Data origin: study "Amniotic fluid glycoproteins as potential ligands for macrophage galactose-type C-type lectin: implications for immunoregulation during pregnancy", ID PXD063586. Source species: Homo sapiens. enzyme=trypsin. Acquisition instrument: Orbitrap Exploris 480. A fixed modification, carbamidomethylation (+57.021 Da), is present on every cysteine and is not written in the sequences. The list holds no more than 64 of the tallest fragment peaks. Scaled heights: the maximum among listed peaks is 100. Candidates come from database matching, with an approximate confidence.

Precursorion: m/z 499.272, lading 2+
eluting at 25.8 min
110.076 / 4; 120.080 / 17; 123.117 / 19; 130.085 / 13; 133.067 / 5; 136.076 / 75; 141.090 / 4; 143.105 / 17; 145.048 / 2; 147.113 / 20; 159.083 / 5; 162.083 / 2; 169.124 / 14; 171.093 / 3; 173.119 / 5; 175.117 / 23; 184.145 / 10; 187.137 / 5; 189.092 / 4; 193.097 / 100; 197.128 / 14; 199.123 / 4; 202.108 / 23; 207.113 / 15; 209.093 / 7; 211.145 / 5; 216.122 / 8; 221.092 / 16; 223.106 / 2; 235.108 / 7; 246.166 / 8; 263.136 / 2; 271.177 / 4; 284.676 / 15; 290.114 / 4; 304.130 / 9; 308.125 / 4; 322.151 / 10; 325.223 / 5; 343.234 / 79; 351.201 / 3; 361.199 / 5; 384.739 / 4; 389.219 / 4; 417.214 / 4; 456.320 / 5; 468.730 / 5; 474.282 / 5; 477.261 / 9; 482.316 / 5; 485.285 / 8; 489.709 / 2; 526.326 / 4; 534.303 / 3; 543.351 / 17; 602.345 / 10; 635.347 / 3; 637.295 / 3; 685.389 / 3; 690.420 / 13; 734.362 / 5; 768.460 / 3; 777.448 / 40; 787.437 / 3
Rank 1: GYSFSIPVK [0.99]
Chemical formula: C48H72N10O13; Share of listed intensity explained: 60%; Specificity: one end was not made by the enzyme
Explained peaks: 120.080 [imm(F)]; 130.085 [y1-NH3]; 136.076 [imm(Y)]; 147.113 [y1]; 193.097 [a2]; 197.128 [PV internal]; 207.113 [SF-CO internal]; 211.145 [IP internal]; 221.092 [b2]; 235.108 [SF internal]; 290.114 [b3-H2O]; 308.125 [b3]; 325.223 [y3-H2O]; 343.234 [y3]; 456.320 [y4]; 526.326 [y5-NH3]; 543.351 [y5]; 637.295 [b6-H2O]; 690.420 [y6]; 777.448 [y7]